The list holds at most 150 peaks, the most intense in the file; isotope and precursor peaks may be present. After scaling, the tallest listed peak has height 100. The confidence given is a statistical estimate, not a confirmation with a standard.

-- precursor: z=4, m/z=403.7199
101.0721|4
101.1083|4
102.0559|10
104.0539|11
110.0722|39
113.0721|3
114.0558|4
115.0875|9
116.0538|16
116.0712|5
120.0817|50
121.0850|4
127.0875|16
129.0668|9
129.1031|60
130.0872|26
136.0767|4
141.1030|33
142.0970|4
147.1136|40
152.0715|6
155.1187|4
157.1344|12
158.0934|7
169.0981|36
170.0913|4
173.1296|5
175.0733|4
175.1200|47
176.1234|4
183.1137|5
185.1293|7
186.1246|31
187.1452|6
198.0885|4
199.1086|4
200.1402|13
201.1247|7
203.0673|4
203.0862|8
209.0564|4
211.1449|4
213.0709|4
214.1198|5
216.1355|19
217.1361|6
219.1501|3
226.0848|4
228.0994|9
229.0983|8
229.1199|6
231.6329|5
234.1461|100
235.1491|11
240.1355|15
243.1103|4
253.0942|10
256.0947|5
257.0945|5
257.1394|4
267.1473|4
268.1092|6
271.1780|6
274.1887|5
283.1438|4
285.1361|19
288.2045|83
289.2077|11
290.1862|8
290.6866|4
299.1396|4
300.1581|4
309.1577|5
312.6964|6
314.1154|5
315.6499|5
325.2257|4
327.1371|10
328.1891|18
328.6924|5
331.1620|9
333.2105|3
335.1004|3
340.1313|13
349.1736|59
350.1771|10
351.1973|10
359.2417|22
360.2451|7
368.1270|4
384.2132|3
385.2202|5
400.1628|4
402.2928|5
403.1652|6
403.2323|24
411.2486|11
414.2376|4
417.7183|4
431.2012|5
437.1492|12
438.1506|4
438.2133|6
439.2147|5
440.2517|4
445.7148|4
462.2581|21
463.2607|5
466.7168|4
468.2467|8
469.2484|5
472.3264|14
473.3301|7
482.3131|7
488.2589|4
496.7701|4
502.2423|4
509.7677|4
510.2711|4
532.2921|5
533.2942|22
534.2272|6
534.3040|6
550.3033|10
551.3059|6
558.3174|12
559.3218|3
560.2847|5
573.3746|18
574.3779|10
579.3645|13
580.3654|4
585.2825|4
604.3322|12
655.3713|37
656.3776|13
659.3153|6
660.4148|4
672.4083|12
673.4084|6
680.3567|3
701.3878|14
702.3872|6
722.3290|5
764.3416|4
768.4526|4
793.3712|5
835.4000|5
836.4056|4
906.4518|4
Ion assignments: [(101.1083, "Imm-K"), (110.0722, "Imm-H"), (120.0817, "Imm-F"), (121.0850, "Imm-F iso1"), (129.1031, "y1-18"), (130.0872, "y1-17"), (147.1136, "y1"), (186.1246, "a2"), (214.1198, "b2"), (216.1355, "y2-18"), (231.6329, "y4^2"), (234.1461, "y2"), (235.1491, "y2 iso1"), (240.1355, "internal PAA"), (300.1581, "internal AID"), (327.1371, "b6-17^2"), (331.1620, "y3-18"), (349.1736, "y3"), (350.1771, "y3 iso1"), (351.1973, "y7^2"), (400.1628, "internal FHD"), (414.2376, "internal DGKL"), (438.2133, "internal HDGK"), (462.2581, "y4"), (463.2607, "y4 iso1"), (468.2467, "internal PAAID"), (469.2484, "internal PAAID iso1"), (533.2942, "y5"), (604.3322, "y6"), (701.3878, "y7"), (702.3872, "y7 iso1")]
Putative peptide: NVFHDGKLPAAIDSK (firm)
Modifications: none
Formula: C72H114N20O22
Theoretical neutral mass: 1610.8417 Da
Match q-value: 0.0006
From protein: Citrate synthase (CIT1, A0A1D8PSH3)
Residues: 218-232
Taxon: Candida albicans
Residues the ladder does not order: N1-V2, F3-L8

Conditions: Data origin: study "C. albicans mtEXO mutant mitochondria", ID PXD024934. organism=Candida albicans. Sample conditions: material: isolated mitochondria; extract: FASP trypsin digest. Enzyme: trypsin. Acquired on LTQ Orbitrap Elite with HCD.